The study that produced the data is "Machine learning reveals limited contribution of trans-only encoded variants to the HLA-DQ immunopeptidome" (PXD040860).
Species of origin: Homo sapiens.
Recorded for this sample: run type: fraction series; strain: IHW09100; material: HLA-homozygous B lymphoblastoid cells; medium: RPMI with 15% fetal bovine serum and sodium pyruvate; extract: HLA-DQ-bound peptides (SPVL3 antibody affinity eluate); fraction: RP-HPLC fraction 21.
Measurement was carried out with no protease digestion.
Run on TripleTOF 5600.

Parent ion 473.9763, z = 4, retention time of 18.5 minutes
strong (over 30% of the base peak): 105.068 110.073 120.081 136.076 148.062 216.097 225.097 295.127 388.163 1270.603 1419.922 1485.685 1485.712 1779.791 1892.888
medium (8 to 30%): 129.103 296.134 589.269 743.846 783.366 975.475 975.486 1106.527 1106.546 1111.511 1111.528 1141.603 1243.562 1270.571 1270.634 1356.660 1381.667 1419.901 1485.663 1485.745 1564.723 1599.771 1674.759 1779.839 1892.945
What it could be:
* ISQASHYFERHLEFE (high, 90%)
PTMs: none | Chemical formula: C86H121N23O26 | Calculated mass: 1891.8853 Da | Precursor mass error: -4.9 ppm | Backbone bonds with an ion: 6 of 14 | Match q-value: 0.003 | Precursor neutral mass: 1891.876 Da | Order taken from the database: S2-Q3, A4-Y7, F8-H11, L12-E13
Interpreted peaks: 110.07 is imm H, 120.08 is imm F, 136.08 is imm Y, 148.06 is y1, 295.13 is y2, 296.13 is internal ASH, 388.16 is internal SHY, 1106.53 is y8, 1356.66 is b11, 1564.72 is y12, 1674.76 is y13-H2O, 1779.79 is y14, 1892.89 is parent